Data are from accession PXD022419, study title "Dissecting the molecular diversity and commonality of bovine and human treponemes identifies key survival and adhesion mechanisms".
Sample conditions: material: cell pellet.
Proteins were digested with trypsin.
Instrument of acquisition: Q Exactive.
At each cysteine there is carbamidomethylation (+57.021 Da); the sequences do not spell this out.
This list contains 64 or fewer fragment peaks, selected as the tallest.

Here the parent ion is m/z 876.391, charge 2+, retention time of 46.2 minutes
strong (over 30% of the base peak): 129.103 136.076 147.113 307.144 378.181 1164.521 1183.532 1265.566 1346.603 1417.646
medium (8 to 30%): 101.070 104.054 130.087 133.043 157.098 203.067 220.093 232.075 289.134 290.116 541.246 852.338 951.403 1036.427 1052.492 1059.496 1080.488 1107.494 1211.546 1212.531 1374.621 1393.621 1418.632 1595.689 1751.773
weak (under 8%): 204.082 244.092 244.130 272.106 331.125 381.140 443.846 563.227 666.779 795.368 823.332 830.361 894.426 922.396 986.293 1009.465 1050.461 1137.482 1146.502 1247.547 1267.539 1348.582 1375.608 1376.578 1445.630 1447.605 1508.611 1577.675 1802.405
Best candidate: not identified
Neutral mass: 1750.767 Da